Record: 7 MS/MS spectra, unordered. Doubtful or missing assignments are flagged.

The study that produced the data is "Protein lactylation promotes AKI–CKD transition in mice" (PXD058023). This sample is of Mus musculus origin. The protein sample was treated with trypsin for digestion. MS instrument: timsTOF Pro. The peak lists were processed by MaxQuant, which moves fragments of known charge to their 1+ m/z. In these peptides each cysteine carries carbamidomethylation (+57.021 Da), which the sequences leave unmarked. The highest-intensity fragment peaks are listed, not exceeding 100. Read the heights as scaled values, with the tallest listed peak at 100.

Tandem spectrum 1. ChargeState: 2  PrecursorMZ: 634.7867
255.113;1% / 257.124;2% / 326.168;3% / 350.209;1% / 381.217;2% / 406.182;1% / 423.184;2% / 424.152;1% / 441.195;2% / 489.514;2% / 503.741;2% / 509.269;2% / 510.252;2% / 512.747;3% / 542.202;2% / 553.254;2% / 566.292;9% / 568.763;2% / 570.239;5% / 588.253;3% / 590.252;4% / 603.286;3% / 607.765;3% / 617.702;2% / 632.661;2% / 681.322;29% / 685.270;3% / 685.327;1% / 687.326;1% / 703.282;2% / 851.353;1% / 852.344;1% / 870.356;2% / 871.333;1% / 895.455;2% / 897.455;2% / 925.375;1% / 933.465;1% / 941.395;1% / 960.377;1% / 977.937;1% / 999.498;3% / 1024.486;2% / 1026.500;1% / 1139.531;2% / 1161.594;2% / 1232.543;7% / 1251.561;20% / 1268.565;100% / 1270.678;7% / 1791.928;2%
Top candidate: EDEK[hydroxyisobutyryl]DGQAYK [high, 90%]
Molecular formula: C53H81N13O23; Observed mass: 1267.559 Da
Fragment ions: internal GQA = 257.124 | y3 = 381.217 | y8-H2O²⁺ = 503.741 | y4 = 509.269 | y8²⁺ = 512.747 | y5 = 566.292 | b4-H2O = 570.239 | b4 = 588.253 | y6 = 681.322 | b5-H2O = 685.270 | b5 = 703.282 | b7-H2O = 870.356 | b7-NH3 = 871.333 | y7 = 895.455 | b8-H2O = 941.395 | y8 = 1024.486 | y9 = 1139.531 | precursor = 1268.565

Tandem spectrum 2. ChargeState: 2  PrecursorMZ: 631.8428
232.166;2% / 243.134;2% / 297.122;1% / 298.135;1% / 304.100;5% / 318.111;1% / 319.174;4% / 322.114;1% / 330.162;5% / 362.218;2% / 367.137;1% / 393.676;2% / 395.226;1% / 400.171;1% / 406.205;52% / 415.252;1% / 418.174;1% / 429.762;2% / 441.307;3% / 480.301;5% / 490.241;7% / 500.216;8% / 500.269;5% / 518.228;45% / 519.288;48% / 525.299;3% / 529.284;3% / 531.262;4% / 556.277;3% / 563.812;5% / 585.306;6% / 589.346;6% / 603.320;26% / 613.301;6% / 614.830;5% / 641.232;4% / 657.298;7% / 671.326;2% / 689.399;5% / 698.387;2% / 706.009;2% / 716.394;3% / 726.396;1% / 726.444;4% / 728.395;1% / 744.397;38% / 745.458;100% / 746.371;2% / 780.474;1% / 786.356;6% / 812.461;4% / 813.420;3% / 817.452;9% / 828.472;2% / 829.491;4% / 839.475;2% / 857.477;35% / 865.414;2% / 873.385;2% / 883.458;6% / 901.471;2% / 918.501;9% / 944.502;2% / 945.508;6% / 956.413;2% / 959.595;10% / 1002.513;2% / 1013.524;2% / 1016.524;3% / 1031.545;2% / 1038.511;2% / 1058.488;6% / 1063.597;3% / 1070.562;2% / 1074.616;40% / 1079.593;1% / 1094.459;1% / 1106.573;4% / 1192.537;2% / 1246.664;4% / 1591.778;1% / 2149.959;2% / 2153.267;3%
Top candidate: GMDK[hydroxyisobutyryl]ILLSSGR [high, 90%]
Molecular formula: C53H95N15O18S; Observed mass: 1261.671 Da
Fragment ions: b3 = 304.100 | y3 = 319.174 | y4 = 406.205 | internal K[hydroxyisobutyryl]IL = 441.307 | y8²⁺ = 480.301 | b4-H2O = 500.216 | b4 = 518.228 | y5 = 519.288 | y10²⁺ = 603.320 | b5-H2O = 613.301 | b6-H2O = 726.396 | b6 = 744.397 | y7 = 745.458 | a7 = 829.491 | b7-H2O = 839.475 | b7 = 857.477 | b8 = 944.502 | y8 = 959.595 | b9-H2O = 1013.524 | b9 = 1031.545 | b10-H2O = 1070.562 | y9 = 1074.616

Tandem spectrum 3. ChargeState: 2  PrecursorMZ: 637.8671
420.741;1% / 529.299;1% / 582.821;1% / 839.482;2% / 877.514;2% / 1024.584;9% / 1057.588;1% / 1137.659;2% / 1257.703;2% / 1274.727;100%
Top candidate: HLFNLK[hydroxyisobutyryl]FAAK [low, 40%]
Observed mass: 1273.720 Da
Fragment ions: b8²⁺ = 529.299 | b6 = 839.482 | y7 = 877.514 | y8 = 1024.584 | b8 = 1057.588 | y9 = 1137.659 | precursor = 1274.727

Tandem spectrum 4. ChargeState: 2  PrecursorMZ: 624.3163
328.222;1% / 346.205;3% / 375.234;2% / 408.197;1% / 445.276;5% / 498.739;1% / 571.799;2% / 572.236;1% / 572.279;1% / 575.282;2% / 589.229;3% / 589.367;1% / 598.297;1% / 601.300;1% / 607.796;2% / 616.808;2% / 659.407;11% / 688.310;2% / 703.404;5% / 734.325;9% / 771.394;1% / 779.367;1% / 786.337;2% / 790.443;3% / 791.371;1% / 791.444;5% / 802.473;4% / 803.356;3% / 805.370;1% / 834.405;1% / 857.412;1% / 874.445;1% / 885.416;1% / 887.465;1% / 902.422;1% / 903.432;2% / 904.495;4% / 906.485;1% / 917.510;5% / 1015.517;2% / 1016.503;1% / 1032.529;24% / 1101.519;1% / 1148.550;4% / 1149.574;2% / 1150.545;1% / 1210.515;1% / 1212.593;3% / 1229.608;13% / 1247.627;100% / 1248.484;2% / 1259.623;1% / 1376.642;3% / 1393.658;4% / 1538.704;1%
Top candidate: VDENMK[hydroxyisobutyryl]VAQK [high, 90%]
Molecular formula: C52H90N14O19S; Observed mass: 1246.618 Da
Fragment ions: y3 = 346.205 | y4 = 445.276 | b5 = 589.229 | y5 = 659.407 | b6-NH3 = 786.337 | y6 = 790.443 | b6 = 803.356 | b7-NH3 = 885.416 | y7-NH3 = 887.465 | b7 = 902.422 | y7 = 904.495 | y8-H2O = 1015.517 | y8-NH3 = 1016.503 | b9 = 1101.519 | y9 = 1148.550 | precursor = 1247.627

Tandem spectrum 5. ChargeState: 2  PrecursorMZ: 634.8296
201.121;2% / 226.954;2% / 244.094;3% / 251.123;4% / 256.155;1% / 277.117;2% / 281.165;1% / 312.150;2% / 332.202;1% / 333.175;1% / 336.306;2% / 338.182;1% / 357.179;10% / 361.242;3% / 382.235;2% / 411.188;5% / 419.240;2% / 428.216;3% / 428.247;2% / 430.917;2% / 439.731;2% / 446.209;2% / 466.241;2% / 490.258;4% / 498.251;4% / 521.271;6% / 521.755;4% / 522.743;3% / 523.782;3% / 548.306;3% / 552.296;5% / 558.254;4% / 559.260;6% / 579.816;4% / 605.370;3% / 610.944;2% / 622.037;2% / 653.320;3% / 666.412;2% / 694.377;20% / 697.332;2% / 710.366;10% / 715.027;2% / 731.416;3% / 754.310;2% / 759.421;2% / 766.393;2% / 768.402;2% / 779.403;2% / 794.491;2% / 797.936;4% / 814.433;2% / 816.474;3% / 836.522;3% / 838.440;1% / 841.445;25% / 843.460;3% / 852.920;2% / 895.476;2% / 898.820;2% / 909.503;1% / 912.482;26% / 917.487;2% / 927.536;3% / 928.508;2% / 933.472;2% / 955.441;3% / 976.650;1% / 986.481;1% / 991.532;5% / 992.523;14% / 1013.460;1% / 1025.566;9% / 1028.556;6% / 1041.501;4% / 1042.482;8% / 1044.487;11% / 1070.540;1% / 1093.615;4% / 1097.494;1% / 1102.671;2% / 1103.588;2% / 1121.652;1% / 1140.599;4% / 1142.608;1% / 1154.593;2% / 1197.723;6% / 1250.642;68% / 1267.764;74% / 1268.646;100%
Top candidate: QDIAFFDAK[hydroxyisobutyryl]K [moderate, 75%]; or QDIAFFDAKK[hydroxyisobutyryl] [very low, 15%]
Observed mass: 1267.645 Da
Fragment ions under the best match: b2 = 244.094 | b3 = 357.179 | y2 = 361.242 | b4-NH3 = 411.188 | b4 = 428.216 | b5-NH3 = 558.254 | y5 = 694.377 | y6 = 841.445 | y7 = 912.482 | y8 = 1025.566 | y9 = 1140.599 | precursor = 1268.646

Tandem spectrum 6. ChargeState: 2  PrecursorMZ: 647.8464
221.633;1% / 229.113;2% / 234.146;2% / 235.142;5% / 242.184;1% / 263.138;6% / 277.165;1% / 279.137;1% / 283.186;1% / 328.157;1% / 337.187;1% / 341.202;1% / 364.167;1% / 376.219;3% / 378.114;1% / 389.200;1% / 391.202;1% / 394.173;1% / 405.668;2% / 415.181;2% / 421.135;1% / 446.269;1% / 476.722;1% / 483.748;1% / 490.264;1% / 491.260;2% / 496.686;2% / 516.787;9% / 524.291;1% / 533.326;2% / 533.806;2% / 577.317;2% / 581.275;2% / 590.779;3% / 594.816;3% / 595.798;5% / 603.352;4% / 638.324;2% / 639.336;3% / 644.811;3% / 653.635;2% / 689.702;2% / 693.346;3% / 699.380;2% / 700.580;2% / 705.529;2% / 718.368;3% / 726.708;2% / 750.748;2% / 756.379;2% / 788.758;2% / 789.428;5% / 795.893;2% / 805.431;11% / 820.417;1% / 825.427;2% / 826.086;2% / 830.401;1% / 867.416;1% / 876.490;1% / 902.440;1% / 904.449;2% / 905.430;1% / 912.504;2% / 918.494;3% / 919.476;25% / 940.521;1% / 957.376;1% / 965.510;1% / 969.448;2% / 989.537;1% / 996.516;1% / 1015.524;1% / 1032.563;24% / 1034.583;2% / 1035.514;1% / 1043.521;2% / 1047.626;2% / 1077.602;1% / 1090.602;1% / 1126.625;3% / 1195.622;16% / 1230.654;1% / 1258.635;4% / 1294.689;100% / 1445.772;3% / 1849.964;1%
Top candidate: VYINLDK[Lactyl]ETK [high, 85%]; or VYINLDKETK[Lactyl] [very low, 5%]
Molecular formula: C58H95N13O20; Observed mass: 1293.678 Da
Fragment ions under the best match: a2 = 235.142 | b2 = 263.138 | b3 = 376.219 | b4 = 490.264 | y8²⁺ = 516.787 | y4 = 577.317 | b5 = 603.352 | precursor-NH3²⁺ = 639.336 | b6 = 718.368 | y6 = 805.431 | y7-NH3 = 902.440 | b7 = 918.494 | y7 = 919.476 | y8-NH3 = 1015.524 | y8 = 1032.563 | y9 = 1195.622 | precursor = 1294.689

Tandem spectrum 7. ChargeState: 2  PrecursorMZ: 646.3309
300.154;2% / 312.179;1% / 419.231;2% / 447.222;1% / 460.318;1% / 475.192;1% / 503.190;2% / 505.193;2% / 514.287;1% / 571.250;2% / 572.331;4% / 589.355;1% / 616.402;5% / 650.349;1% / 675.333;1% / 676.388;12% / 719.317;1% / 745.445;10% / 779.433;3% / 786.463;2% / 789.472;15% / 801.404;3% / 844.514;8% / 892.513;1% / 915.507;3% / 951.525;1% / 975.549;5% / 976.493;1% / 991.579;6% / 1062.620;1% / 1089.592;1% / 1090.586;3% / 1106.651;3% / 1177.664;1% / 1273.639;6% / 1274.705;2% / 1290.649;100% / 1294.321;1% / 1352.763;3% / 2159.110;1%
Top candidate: DSNWISK[hydroxyisobutyryl]VEK [low, 60%]; or DSNWISKVEK[hydroxyisobutyryl] [very low, 30%]
Observed mass: 1290.647 Da
Fragment ions under the best match: a4 = 475.192 | b4 = 503.190 | y4-NH3 = 572.331 | y4 = 589.355 | y5 = 676.388 | y6 = 789.472 | y7 = 975.549 | y8 = 1089.592